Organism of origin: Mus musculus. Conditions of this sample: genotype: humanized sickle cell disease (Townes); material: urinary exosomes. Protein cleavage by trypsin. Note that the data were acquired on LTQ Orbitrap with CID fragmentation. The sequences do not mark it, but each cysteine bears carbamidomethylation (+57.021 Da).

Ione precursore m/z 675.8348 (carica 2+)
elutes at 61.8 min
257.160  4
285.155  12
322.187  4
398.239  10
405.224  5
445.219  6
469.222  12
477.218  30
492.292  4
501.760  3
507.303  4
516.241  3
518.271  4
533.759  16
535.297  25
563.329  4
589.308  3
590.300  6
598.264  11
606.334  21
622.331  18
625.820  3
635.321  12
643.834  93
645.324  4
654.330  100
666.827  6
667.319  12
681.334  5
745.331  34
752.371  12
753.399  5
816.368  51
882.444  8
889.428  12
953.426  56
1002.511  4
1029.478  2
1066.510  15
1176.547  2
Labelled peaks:
m/z 322.187: y2
m/z 469.222: y3
m/z 598.264: y4
m/z 745.331: y5
m/z 816.368: y6
m/z 953.426: y7
m/z 477.218: y7^2
m/z 1066.510: y8
m/z 533.759: y8^2
m/z 590.300: y9^2
m/z 625.820: y10^2
m/z 285.155: b3
m/z 398.239: b4
m/z 535.297: b5
m/z 606.334: b6
m/z 753.399: b7
m/z 882.444: b8
m/z 1029.478: b9
m/z 1176.547: b10
m/z 405.224: y3-CH4SO
m/z 681.334: y5-CH4SO
m/z 752.371: y6-CH4SO
m/z 889.428: y7-CH4SO
m/z 445.219: y7-CH4SO^2
m/z 1002.511: y8-CH4SO
m/z 501.760: y8-CH4SO^2
m/z 257.160: a3
m/z 507.303: a5
m/z 643.834: precursor-CH4SO^2
m/z 666.827: precursor-H2O^2
m/z 667.319: precursor-NH3^2
Likeliest peptide: (carb)-GAILHAFEM(ox)FR
Conf.: 80%
Lower-ranked matches: none in contention